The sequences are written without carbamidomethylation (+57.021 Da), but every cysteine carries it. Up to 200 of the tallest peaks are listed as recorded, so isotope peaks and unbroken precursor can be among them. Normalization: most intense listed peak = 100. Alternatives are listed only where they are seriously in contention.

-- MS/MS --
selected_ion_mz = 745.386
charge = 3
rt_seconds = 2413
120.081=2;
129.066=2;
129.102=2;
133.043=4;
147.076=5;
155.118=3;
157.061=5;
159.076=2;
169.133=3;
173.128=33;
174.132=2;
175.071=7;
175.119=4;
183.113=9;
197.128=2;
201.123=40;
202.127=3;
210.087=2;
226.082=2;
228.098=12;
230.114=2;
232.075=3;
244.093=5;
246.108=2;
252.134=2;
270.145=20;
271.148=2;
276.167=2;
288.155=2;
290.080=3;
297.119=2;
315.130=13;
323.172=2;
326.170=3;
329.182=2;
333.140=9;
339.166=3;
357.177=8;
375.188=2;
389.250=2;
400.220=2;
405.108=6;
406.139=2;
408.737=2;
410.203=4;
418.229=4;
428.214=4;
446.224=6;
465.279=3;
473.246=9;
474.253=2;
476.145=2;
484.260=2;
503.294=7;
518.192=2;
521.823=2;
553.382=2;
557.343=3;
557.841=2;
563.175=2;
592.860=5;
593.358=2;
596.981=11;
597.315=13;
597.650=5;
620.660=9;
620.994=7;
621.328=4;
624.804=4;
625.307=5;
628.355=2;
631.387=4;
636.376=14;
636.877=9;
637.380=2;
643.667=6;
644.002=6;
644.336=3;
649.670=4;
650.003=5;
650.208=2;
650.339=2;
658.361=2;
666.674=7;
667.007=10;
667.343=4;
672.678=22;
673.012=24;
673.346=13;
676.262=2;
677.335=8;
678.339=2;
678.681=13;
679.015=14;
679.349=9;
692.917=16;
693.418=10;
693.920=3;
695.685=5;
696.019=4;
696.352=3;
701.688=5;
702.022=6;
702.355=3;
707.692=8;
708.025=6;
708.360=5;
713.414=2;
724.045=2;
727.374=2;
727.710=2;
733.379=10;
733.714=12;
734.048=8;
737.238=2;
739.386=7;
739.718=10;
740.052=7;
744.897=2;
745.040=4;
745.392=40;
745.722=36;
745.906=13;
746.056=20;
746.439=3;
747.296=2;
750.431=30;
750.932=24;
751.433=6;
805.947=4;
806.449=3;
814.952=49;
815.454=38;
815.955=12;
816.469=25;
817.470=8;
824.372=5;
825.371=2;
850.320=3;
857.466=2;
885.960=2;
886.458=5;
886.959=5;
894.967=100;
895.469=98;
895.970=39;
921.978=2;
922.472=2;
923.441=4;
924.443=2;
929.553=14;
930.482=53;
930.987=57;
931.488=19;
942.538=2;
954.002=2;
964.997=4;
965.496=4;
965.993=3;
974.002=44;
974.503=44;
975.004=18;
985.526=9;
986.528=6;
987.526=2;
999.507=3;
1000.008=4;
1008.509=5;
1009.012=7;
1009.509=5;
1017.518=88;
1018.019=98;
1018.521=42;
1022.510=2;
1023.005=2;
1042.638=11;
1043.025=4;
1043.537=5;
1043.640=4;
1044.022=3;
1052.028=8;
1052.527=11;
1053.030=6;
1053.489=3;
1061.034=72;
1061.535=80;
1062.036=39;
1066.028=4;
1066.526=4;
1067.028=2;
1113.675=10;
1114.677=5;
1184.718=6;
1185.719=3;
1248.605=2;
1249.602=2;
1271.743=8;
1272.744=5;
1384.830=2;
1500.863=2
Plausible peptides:
* ISSSACEDLSAALIANKNLTR [99%]
Molecular formula: C92H160N28O34S; Monoisotopic mass: 2233.1372 Da; Matched intensity: 81%; Bonds covered: 19 of 20; Order not fixed by the main ion series: A15-N16
Peak labels:
y16^2+	894.967
y16^2+ M+1	895.469
y19^2+ M+1	1018.019
y19^2+	1017.518
y20^2+ M+1	1061.535
y20^2+	1061.034
y17^2+ M+1	930.987
y17^2+	930.482
y15^2+	814.952
y18^2+	974.002
y18^2+ M+1	974.503
y19^2+ M+2	1018.521
precursor^3+	745.392
b2	201.123
y20^2+ M+2	1062.036
y16^2+ M+2	895.970
y15^2+ M+1	815.454
precursor^3+ M+1	745.722
a2	173.128
y14^2+	750.431
y7	816.469
y14^2+ M+1	750.932
b3-H2O	270.145
precursor^3+ M+2	746.056
y17^2+ M+2	931.488
y18^2+ M+2	975.004
y13^2+	692.917
y19^3+ M+1	679.015
y8	929.553
y12^2+	636.376
y19^3+	678.681
y15^2+ M+2	815.955
SSA-H2O internal	228.098
y20-NH3^2+	1052.527
y9	1042.638
precursor-NH3^3+	739.718
y13^2+ M+1	693.418
y10	1113.675
y19^3+ M+2	679.349
SSSA internal	333.140
b2-H2O	183.113
y12^2+ M+1	636.877
y12	1271.743
y7 M+1	817.470
b4-H2O	357.177
y20^3+	707.692
y20-H2O^2+	1052.028
SS internal	175.071
y4	503.294
y19-NH3^2+	1009.012
precursor-NH3^3+ M+1	740.052
precursor-H2O^3+	739.386
y14^2+ M+2	751.433
y20^3+ M+1	708.025
y20-NH3^2+ M+1	1053.030
b5	446.224
y11	1184.718
CED internal	405.108
y12 M+1	1272.744
y18^3+ M+1	650.003
y16-NH3^2+	886.458
y11^2+	592.860
y19-H2O^2+	1008.509
SS-CO internal	147.076
SS-H2O internal	157.061
y16-NH3^2+ M+1	886.959
y20^3+ M+2	708.360
y19-NH3^2+ M+1	1009.509
y10 M+1	1114.677
b5-H2O	428.214
y1	175.119
y9 M+1	1043.640
y18-H2O^2+ M+1	965.496
y18^3+	649.670
y5	631.387
a5	418.229
y18-H2O^2+	964.997
imm C(cam)	133.043
y15-H2O^2+	805.947
y11 M+1	1185.719
y8^2+	465.279
AC internal	232.075
y13^2+ M+2	693.920
y15-H2O^2+ M+1	806.449
b2 M+1	202.127
y10^2+	557.343
CE internal	290.080
y18-H2O^2+ M+2	965.993
b8	850.320
y2	276.167
y9^2+	521.823
y16-H2O^2+	885.960
y13	1384.830
y7^2+	408.737
y12^2+ M+2	637.380
b4	375.188
y11^2+ M+1	593.358
NLT internal	329.182
ACED internal	476.145
CEDL internal	518.192
a2 M+1	174.132
b3	288.155
y3	389.250
y18^3+ M+2	650.339
SA internal	159.076
SAA internal	230.114
y10^2+ M+1	557.841
b3-H2O M+1	271.148
y17-NH3^2+	921.978
SSA internal	246.108
y7-NH3^2+	400.220
SSAC internal	406.139
y17-NH3^2+ M+1	922.472

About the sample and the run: Recorded for this sample: run type: standard. Fragmentation by HCD. Origin: chemical peptide synthesis.